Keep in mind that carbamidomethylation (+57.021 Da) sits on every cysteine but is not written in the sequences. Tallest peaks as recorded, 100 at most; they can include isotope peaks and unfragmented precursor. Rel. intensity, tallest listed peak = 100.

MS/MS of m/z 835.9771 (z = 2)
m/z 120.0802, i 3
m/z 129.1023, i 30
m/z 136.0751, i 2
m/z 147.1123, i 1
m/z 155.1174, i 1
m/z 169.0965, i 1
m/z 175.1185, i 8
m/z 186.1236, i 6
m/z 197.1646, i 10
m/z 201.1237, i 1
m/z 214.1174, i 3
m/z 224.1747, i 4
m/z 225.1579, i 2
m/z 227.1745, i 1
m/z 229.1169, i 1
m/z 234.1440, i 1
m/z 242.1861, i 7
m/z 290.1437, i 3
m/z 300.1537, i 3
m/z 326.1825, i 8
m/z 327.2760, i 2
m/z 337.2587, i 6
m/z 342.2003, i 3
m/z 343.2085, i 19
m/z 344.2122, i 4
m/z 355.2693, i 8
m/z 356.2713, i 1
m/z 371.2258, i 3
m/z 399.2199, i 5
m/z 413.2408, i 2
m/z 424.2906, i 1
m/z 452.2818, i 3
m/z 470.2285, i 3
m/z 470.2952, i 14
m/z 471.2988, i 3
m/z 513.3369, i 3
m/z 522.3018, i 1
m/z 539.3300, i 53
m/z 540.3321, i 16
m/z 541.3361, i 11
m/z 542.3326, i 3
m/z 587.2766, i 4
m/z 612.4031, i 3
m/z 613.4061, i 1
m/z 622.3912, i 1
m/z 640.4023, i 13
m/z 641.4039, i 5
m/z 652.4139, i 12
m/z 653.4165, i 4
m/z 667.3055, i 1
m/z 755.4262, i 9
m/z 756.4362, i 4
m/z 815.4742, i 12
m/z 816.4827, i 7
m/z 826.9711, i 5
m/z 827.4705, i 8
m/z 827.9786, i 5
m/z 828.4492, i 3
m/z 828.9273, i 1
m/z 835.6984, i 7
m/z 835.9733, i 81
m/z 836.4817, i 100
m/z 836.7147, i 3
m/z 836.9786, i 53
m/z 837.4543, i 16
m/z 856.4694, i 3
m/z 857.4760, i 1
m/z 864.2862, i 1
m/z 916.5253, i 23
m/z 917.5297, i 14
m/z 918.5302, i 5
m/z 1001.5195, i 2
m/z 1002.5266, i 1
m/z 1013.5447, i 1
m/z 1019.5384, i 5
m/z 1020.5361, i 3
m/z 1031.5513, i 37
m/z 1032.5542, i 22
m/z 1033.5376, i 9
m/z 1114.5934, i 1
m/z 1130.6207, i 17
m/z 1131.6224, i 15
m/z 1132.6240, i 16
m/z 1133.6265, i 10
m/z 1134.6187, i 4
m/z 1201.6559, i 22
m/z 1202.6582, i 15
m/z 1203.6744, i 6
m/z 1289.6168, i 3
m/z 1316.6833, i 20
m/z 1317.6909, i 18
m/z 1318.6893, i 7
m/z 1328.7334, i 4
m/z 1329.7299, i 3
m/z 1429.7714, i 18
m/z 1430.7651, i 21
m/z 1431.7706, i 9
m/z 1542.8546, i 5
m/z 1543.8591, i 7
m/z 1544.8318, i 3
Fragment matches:
175.12	y1
343.21	y3
539.33	y5
652.41	y6
815.47	y7
916.53	y8
1031.55	y9
1130.62	y10
1201.66	y11
1316.68	y12
1429.77	y13
1542.85	y14
242.19	b2
355.27	b3
470.30	b4
640.40	b6
755.43	b7
856.47	b8
1019.54	b9
1132.62	b10
1328.73	b12
326.18	y3-17
522.30	y5-17
1013.54	y9-18
224.17	b2-18
225.16	b2-17
337.26	b3-18
452.28	b4-18
622.39	b6-18
327.28	a3
612.40	a6
826.97	precursor-18^2+
827.47	precursor-17^2+
835.97	precursor^2+
169.10	internal PA
201.12	internal LD-28
227.17	internal LL
229.12	internal LD
300.15	internal LDA
342.20	internal LLD
413.24	internal LLDA
136.08	Imm-Y
344.21	y3 isotope
356.27	b3 isotope
471.30	b4 isotope
540.33	y5 isotope
541.34	y5 2nd isotope
613.41	a6 isotope
641.40	b6 isotope
653.42	y6 isotope
756.44	b7 isotope
816.48	y7 isotope
827.98	precursor-17^2+ isotope
836.48	precursor^2+ isotope
836.98	precursor^2+ 2nd isotope
857.48	b8 isotope
917.53	y8 isotope
918.53	y8 2nd isotope
1020.54	b9 isotope
1032.55	y9 isotope
1131.62	y10 isotope
1133.63	b10 isotope
1202.66	y11 isotope
1317.69	y12 isotope
1318.69	y12 2nd isotope
1329.73	b12 isotope
1430.77	y13 isotope
1431.77	y13 2nd isotope
1543.86	y14 isotope
Peptide: KLLDAVDTYIPVPAR (secure, 99%)
Elemental formula: C77H127N19O22; Calculated monoisotopic mass: 1669.9403 Da; Precursor error: -0.4 ppm; Explained intensity: 85%; Bonds covered: 12 of 14; Species: Homo sapiens; Precursor neutral mass: 1669.940 Da; Residues whose order the peaks leave open: P11-V12, P13-A14

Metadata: In terms of species, the sample is from Homo sapiens. Tandem mass spectra were obtained by HCD.